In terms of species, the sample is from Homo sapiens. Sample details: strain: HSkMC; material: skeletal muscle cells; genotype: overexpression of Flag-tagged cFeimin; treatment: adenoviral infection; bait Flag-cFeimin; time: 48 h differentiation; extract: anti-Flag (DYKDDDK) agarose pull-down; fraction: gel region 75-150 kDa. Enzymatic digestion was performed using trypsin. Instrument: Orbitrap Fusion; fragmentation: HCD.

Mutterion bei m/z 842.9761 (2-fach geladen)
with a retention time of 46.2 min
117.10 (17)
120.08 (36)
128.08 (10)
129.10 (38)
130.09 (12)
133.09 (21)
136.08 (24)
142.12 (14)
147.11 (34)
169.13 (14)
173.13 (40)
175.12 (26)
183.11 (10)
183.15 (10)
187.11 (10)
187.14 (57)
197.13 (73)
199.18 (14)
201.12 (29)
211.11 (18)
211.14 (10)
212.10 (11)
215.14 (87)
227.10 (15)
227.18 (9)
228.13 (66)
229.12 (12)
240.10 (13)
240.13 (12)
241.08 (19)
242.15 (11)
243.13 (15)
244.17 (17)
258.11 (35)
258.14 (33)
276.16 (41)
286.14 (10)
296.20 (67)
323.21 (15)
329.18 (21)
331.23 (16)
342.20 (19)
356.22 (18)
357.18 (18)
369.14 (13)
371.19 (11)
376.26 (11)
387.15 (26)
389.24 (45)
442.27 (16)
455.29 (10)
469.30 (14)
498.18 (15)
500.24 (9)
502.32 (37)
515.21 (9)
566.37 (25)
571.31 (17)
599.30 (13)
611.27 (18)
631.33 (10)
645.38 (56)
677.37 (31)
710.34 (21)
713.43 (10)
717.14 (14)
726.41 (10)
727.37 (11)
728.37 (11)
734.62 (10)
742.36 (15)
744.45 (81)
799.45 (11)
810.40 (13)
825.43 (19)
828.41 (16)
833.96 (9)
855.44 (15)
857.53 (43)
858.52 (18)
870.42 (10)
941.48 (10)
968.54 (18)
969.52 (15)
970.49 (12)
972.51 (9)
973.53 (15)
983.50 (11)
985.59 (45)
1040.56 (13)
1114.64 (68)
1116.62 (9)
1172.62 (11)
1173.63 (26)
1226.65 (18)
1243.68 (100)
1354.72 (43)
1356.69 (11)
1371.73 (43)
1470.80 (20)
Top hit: LTVQEEQIVE[+14.0157]LIEK (90%)
Modified residues: methylation on E10; Monoisotopic mass: 1683.9295 Da; Mass error: +4.9 ppm; Bond coverage: 12 of 13; Organism: Homo sapiens; Neutral mass: 1683.938 Da; Order not shown by the fragments: L1-T2
Labelled peaks: y1 at 147.11, y2 at 276.16, y3 at 389.24, y4 at 502.32, y5 at 645.38, y6 at 744.45, y7 at 857.53, y8 at 985.59, y9 at 1114.64, y10 at 1243.68, y11 at 1371.73, y12 at 1470.80, b2 at 215.14, b4 at 442.27, b5 at 571.31, b7 at 828.41, b9 at 1040.56, y1-H2O at 129.10, y1-NH3 at 130.09, y10-NH3 at 1226.65, y11-NH3 at 1354.72, y11-H2O^2+ at 677.37, b2-H2O at 197.13, b3-H2O at 296.20, b7-H2O at 810.40, a2 at 187.14, parent-H2O^2+ at 833.96, TV-CO internal at 173.13, TV-H2O internal at 183.11, LI-CO internal at 199.18, TV internal at 201.12, LI internal at 227.18, VQ internal at 228.13, QI internal at 242.15, VE[+14.0157] internal at 243.13, TVQ internal at 329.18, IVE[+14.0157] internal at 356.22, VQE internal at 357.18, QEE-H2O internal at 369.14, EQI internal at 371.19, QEE internal at 387.15, IVE[+14.0157]L internal at 469.30, EEQI internal at 500.24, QEEQ internal at 515.21